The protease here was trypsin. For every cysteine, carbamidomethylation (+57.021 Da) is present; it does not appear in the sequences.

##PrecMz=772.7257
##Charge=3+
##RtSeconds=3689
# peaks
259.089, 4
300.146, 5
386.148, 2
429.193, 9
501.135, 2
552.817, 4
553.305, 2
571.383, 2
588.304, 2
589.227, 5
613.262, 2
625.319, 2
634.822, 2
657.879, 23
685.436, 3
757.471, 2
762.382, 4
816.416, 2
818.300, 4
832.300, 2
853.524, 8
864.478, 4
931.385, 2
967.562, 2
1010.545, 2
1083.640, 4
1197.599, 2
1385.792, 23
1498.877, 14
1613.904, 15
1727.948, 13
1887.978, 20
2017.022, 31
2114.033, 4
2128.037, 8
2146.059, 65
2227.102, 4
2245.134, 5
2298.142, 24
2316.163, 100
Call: AVEECNDLAPLHNPANLIGIR (confidence 99%)
Chemical formula: C99H162N30O32S
Monoisotopic mass: 2315.1692 Da
Mass error: -6.0 ppm
Share of listed intensity explained: 85%
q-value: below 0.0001
Observed mass: 2315.155 Da
What each peak is:
- 2316.163: prec
- 2146.059: y19
- 2017.022: y18
- 657.879: y12++
- 1385.792: y13
- 1887.978: y17
- 1613.904: y15
- 1498.877: y14
- 1727.948: y16
- 429.193: b4
- 853.524: y8
- 2128.037: y19-H2O
- 2245.134: y20
- 589.227: b5
- 864.478: y16++
- 552.817: y10++
- 818.300: b7
- 2227.102: y20-H2O
- 259.089: internal EE
- 685.436: y6
- 967.562: y9
- 571.383: y5
- 931.385: b8